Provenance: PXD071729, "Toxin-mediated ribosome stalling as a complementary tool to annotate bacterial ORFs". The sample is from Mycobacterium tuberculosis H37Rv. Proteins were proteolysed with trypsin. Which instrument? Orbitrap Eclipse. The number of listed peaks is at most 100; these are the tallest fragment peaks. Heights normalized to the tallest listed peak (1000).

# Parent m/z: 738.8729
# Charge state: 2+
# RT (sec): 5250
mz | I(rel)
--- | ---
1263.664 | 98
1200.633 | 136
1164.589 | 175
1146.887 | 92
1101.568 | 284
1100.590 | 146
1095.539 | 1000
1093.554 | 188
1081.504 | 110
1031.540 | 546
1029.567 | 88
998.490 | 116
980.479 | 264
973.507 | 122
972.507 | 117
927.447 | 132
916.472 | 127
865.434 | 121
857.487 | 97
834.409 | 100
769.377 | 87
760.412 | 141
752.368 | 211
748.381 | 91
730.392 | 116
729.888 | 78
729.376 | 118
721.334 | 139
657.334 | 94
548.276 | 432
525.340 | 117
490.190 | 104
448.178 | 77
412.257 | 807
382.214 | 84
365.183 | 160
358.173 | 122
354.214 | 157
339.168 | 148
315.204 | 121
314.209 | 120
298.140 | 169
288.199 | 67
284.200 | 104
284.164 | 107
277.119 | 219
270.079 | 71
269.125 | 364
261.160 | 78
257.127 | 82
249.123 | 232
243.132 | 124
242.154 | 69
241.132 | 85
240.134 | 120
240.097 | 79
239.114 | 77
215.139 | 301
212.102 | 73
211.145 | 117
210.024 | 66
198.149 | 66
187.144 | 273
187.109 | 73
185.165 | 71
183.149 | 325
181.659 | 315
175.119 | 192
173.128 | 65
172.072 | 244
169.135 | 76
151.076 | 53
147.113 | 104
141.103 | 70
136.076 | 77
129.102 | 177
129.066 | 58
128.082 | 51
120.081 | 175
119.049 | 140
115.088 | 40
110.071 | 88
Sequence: EFVEDGFQLPPAK (0.99)
Mods: none
Molecular formula: C69H101N15O21
Precursor mass error: +1.1 ppm
Explained intensity: 22%
Bonds covered: 8 of 12
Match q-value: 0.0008
Precursor neutral mass: 1475.731 Da
Peak assignments: y1+ (147.113), y3+ (315.204), y4+ (412.257), y5+ (525.340), y8+ (857.487), y9+ (972.507), y10+ (1101.568), y11+ (1200.633), b2+ (277.119), y1-H2O+ (129.102), b3-H2O+ (358.173), a2+ (249.123), imm F (120.081), y9+ 13C (973.507)